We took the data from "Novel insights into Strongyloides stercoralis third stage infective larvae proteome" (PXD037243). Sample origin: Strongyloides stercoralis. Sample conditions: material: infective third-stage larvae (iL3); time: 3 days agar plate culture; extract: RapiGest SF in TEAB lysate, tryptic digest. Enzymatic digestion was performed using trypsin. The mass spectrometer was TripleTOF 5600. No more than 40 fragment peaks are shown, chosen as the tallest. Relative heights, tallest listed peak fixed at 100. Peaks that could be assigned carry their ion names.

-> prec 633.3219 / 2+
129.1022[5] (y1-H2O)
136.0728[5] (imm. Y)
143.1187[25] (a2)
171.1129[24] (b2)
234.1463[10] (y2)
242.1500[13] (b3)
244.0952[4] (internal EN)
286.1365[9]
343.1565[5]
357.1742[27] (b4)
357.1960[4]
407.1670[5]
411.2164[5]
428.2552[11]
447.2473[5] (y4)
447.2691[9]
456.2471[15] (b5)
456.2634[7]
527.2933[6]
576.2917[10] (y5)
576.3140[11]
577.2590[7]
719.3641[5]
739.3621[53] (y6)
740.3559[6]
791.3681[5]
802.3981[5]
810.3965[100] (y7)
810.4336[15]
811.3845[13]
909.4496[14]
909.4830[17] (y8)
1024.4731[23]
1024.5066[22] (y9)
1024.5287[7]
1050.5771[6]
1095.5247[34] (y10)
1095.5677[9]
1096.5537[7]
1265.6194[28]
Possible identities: {"GLADVAYENVSK": "very high, 99%"}
Elemental formula: C55H88N14O20
Calculated mass: 1264.6299 Da
Matched intensity: 63%
Bonds covered: 8 of 11
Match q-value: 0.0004
Protein: Senescence domain-containing protein (A0A0K0E2Z8)